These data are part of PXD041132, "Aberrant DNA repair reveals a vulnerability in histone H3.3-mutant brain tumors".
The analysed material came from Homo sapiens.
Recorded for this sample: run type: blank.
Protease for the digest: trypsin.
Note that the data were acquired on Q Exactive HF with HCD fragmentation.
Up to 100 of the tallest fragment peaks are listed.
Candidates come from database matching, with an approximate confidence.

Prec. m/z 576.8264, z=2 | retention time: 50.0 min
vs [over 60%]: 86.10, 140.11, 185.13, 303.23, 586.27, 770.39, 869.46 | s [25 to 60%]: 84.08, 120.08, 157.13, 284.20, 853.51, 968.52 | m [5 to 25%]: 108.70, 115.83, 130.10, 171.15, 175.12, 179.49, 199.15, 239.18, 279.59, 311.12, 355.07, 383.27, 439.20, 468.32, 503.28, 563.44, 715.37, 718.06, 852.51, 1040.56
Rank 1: LAVVK[Lactyl]FTM[Oxidation]R, 75%
Fragment assignments: 770.39 y_5, 86.10 L/I immonium, 869.46 y_6, 185.13 b_2, 284.20 b_3, 968.52 y_7, 157.13 a_2, 120.08 F immonium, 175.12 y_1, 199.15 int VV, 171.15 int VV-CO, 383.27 b_4